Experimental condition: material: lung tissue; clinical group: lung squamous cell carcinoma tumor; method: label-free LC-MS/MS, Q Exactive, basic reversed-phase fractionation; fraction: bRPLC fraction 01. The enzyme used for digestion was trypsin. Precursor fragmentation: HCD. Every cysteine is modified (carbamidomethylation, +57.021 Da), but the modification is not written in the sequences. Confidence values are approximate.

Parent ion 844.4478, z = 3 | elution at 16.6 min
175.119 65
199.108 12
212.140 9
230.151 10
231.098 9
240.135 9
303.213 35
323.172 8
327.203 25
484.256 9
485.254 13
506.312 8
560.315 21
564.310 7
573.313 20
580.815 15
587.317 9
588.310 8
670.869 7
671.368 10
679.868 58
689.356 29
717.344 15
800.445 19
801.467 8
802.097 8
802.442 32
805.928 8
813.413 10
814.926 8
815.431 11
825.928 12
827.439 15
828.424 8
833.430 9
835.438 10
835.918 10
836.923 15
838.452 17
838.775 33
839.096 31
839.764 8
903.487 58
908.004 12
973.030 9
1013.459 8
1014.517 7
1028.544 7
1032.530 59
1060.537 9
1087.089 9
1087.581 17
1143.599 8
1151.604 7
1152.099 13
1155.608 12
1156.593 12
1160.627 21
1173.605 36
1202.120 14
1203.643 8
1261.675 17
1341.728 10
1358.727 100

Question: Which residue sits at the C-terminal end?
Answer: Arginine, R.

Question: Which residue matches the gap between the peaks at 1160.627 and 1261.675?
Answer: They sit 101.048 apart, and that matches threonine (T) (residue mass 101.048).

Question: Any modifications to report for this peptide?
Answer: None to report.

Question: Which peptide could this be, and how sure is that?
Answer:
#1 KTETQEKNTLPTKETIEQEKR (99%)

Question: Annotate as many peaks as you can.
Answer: 175.119 = y1 | 303.213 = y2 | 560.315 = y4 | 689.356 = y5 | 802.442 = y6 | 903.487 = y7 | 1032.530 = y8 | 1160.627 = y9 | 580.815 = y9++ | 1261.675 = y10 | 1358.727 = y11 | 679.868 = y11++ | 908.004 = y15++ | 1087.089 = y18++ | 1151.604 = y19++ | 1202.120 = y20++ | 230.151 = b2 | 717.344 = b6 | 1060.537 = b9 | 1173.605 = b10 | 814.926 = b14++ | 1014.517 = y8-H2O | 1143.599 = y9-NH3 | 670.869 = y11-H2O++ | 835.438 = y14-NH3++ | 212.140 = b2-H2O | 1155.608 = b10-H2O | 1156.593 = b10-NH3 | 805.928 = b14-H2O++ | 838.452 = precursor-H2O+++ | 838.775 = precursor-NH3+++ | 199.108 = internal PT | 231.098 = internal TE | 327.203 = internal PTK | 671.368 = y11-H2O++ isotope | 815.431 = b14++ isotope | 1087.581 = y18++ isotope | 1152.099 = y19++ isotope

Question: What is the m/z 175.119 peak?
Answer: The annotation at m/z 175.119 is y1, which stands for the last residue (R), charge 1+.